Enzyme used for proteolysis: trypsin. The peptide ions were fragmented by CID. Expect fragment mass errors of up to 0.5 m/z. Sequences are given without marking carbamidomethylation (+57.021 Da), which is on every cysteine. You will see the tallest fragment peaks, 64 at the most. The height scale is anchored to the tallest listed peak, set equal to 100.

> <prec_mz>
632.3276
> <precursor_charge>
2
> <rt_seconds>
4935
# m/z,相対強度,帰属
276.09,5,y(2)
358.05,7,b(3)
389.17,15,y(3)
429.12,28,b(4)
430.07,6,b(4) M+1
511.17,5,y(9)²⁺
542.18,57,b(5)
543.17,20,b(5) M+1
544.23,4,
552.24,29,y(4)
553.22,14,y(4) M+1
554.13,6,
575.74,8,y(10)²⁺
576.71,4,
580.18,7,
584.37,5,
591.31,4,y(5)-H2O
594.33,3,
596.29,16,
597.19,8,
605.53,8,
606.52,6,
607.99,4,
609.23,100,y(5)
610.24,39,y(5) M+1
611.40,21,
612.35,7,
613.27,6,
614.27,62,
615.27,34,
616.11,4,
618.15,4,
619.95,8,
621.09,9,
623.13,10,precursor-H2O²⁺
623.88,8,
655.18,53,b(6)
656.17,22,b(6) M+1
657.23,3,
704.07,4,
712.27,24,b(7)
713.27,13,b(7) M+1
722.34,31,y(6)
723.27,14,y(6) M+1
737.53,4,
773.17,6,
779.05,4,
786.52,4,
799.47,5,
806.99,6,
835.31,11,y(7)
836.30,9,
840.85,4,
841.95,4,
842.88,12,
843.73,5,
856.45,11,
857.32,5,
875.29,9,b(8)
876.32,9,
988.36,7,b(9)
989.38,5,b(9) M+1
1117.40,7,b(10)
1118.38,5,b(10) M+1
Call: [+42.0106]-AEDAILGYLEK
Confidence: 99%
Other contenders: none in contention
Formula: C57H90N12O20
Monoisotopic mass: 1262.6394 Da
Error: +1.0 ppm
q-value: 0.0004
Measured neutral mass: 1262.641 Da
Residues the ladder does not order: none